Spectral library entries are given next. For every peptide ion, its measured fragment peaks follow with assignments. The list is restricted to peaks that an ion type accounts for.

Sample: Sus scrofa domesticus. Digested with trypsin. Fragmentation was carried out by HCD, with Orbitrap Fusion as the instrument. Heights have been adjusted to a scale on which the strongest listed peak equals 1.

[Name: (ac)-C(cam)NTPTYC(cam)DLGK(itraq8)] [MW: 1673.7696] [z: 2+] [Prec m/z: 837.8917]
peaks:
136.0759:0.147 <Y immonium>
171.1128:0.163 <int(LG)>
175.0537:0.291 <a1+>
181.0974:0.277 <int(TP-H2O)>
188.1030:0.355 <int(NT-CO)>
199.1080:0.198 <int(TP)>
203.0487:1.000 <b1+>
216.0981:0.427 <int(NT)>
276.0644:0.095 <int(C(cam)D)>
317.0916:0.247 <b2+>
400.1288:0.080 <b3-H2O+>
418.1392:0.300 <b3+>
439.1283:0.110 <int(YC(cam)D)>
451.3134:0.310 <y1+>
508.3354:0.696 <y2+>
621.4195:0.435 <y3+>
629.3300:0.074 <y8++>
637.2267:0.158 <int(PTYC(cam)D)>
736.4467:0.286 <y4+>
896.4781:0.371 <y5+>
1059.5411:0.207 <y6+>
1160.5876:0.105 <y7+>
1257.6389:0.290 <y8+>
Confidence: 99%

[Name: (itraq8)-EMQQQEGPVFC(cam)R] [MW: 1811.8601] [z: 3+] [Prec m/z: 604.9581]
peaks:
175.1193:0.210 <y1+>
318.1230:0.099 <y2-NH3+>
335.1497:0.112 <y2+>
434.2505:1.000 <b1+>
465.1922:0.103 <y3-NH3+>
482.2195:0.290 <y3+>
537.2948:0.104 <a2+>
565.2906:0.413 <b2+>
581.2878:0.118 <y4+>
678.3386:0.260 <y5+>
693.3492:0.313 <b3+>
735.3615:0.500 <y6+>
821.4105:0.115 <b4+>
864.4036:0.239 <y7+>
992.4655:0.108 <y8+>
Confidence: 99%

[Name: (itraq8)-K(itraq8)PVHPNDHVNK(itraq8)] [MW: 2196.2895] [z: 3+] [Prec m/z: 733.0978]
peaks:
110.0713:0.406 <H immonium>
327.1306:0.190 <int(PND)>
369.2566:0.241 <b1++>
451.3141:0.208 <y1+>
464.1893:0.221 <int(HPND)>
467.3161:0.214 <b3++>
535.8494:0.321 <b4++>
564.3064:0.508 <y7++>
565.3579:0.566 <y2+>
664.4265:0.275 <y3+>
698.9053:0.226 <b7++>
737.5022:1.000 <b1+>
801.4783:0.391 <y4+>
933.6439:0.197 <b3+>
1070.6892:0.283 <b4+>
1127.6127:0.509 <y7+>
Confidence: 99%

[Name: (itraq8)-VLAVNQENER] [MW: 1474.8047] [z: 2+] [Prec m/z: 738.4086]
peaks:
175.1192:0.406 <y1+>
243.1089:0.093 <int(NQ)>
401.1789:0.096 <y3-NH3+>
418.2048:0.200 <y3+>
517.3605:0.251 <b2+>
547.2479:0.069 <y4+>
588.3972:0.265 <b3+>
675.3060:0.085 <y5+>
687.4669:0.092 <b4+>
772.3245:0.097 <y6-NH3+>
789.3489:0.223 <y6+>
888.4191:0.238 <y7+>
959.4548:0.517 <y8+>
1072.5388:1.000 <y9+>
Confidence: 99%

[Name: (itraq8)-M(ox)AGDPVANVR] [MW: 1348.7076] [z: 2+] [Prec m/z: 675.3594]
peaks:
175.1195:0.192 <y1+>
452.2437:0.057 <b1+>
459.2732:0.052 <y4+>
643.3601:0.292 <precursor-CH4SO++>
655.3895:1.000 <y6+>
695.3319:0.094 <b4+>
827.4443:0.061 <y8+>
898.4757:0.131 <y9+>
Confidence: 99%

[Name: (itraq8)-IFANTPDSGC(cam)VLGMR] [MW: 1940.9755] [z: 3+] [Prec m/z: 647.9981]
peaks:
175.1194:0.426 <y1+>
390.2975:0.144 <a1+>
418.2922:1.000 <b1+>
565.3621:0.307 <b2+>
636.3970:0.213 <b3+>
750.4439:0.232 <b4+>
879.4166:0.342 <y8+>
994.4433:0.207 <y9+>
1091.4961:0.258 <y10+>
Confidence: 99%